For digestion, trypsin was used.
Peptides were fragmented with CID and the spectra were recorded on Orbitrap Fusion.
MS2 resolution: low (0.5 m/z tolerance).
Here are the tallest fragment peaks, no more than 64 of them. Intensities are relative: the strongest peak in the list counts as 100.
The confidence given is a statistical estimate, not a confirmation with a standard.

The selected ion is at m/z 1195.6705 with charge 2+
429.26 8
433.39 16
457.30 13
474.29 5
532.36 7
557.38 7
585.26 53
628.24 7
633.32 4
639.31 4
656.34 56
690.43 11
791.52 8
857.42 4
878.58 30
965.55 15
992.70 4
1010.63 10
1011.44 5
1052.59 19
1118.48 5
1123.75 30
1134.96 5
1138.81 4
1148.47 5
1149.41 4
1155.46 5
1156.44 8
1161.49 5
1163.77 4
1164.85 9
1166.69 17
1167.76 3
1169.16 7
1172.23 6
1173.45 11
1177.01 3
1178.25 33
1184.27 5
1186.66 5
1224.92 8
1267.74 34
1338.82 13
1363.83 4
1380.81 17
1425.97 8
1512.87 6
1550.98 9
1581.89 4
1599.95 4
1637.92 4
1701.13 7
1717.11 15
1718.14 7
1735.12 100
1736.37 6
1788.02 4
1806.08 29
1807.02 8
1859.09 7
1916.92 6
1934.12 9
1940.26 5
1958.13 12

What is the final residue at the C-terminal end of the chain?
That is lysine (K).

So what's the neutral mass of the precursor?
Neutral mass: 2389.326 Da; formula: (m/z − 1.00728) × 2.

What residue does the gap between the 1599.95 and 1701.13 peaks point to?
The gap comes to 101.18. The residue that fits is threonine (T), residue mass 101.05.

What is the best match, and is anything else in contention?
(+229.16)-NLQAPSK(+42.01)LTNSSSTGTVGK(+229.16)
Conf.: confident, 99%

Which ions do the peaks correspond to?
  429.26 a2+
  433.39 y2+
  457.30 b2+
  532.36 y3+
  557.38 a3+
  585.26 b3+
  639.31 b4-NH3+
  656.34 b4+
  690.43 y5+
  791.52 y6+
  878.58 y7+
  965.55 y8+
  992.70 b7-H2O+
  1010.63 b7+
  1011.44 b7+ 13C
  1052.59 y9+
  1123.75 b8+
  1166.69 y10+
  1167.76 y10+ 13C
  1186.66 precursor-H2O++
  1224.92 b9+
  1267.74 y11+
  1338.82 b10+
  1363.83 y12-NH3+
  1380.81 y12+
  1425.97 b11+
  1512.87 b12+
  1550.98 y13+
  1581.89 b13-H2O+
  1599.95 b13+
  1637.92 y14+
  1701.13 b14+
  1735.12 y15+
  1788.02 y16-H2O+
  1806.08 y16+
  1807.02 y16+ 13C
  1859.09 b16+
  1934.12 y17+
  1958.13 b17+

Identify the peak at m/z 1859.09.
The identity of the m/z 1859.09 peak is b16+: the first 16 residues (NLQAPSKLTNSSSTGT), charge 1+.

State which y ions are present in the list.
y2, y3, y5, y6, y7, y8, y9, y10, y11, y12, y13, y14, y15, y16 and y17.